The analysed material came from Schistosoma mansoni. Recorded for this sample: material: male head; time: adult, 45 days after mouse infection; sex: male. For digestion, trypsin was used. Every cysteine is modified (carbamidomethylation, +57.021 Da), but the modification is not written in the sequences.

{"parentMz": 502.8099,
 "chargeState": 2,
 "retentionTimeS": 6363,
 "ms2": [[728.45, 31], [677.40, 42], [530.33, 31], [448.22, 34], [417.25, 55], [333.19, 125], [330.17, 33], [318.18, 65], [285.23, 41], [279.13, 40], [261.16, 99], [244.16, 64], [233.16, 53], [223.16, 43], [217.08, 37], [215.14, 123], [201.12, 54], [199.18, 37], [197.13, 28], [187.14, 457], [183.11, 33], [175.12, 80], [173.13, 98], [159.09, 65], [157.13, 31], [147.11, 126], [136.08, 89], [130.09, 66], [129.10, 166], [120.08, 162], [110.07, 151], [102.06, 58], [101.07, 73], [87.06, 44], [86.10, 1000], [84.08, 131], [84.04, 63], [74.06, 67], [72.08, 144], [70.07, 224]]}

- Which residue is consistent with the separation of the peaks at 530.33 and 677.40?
  The separation is 147.07, consistent with phenylalanine (F) at residue mass 147.07.

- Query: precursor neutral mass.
  1003.605 Da, from (m/z − 1.00728) × 2.

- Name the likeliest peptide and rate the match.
  1. TLIFLVGNK (confidence 99%)

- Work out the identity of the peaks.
  Imm-L/I = 86.10, a2 = 187.14, y1-18 = 129.10, Imm-F = 120.08, Imm-V = 72.08, Imm-K-17 = 84.08, y1 = 147.11, b2 = 215.14, y2 = 261.16, a1 = 74.06, y1-17 = 130.09, y3 = 318.18, y4 = 417.25, Imm-N = 87.06, y6 = 677.40, y5 = 530.33, b2-18 = 197.13

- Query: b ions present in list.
  b2.

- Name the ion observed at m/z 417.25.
  It is y4 at m/z 417.25: the last 4 residues (VGNK), charge 1+.

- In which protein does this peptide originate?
  Rab6, putative (A0A3Q0KTX8), residues 119 to 127; the same sequence is also encoded elsewhere (other genes: 1).